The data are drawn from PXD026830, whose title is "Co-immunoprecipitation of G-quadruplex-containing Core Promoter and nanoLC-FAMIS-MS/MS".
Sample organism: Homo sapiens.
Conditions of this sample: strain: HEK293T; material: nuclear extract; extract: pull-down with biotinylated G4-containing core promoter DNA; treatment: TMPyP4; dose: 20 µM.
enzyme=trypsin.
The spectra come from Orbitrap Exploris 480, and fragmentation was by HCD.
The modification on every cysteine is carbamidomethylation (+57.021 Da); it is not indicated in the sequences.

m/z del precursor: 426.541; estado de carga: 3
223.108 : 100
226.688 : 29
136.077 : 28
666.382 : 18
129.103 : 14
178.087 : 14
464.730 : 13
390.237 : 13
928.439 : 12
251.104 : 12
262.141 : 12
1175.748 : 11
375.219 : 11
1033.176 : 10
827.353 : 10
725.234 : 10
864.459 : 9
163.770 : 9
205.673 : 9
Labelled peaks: 262.141 y2, 390.237 y3, 666.382 y5, 928.439 y7, 464.730 y7++, 251.104 b2, 129.103 y1-H2O, 223.108 a2, 136.077 Imm-Y
Peptide matches: {"SYVDM[Oxidation]YLKDK": "99%"}
PTMs: oxidation on M5; Elemental formula: C57H88N12O19S; Calculated monoisotopic mass: 1276.6009 Da; Explained intensity: 64%; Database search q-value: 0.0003; Protein's organism: Homo sapiens; Observed mass: 1276.601 Da; Order not fixed by the main ion series: S1-Y2, D4-M5, Y6-L7, D9-K10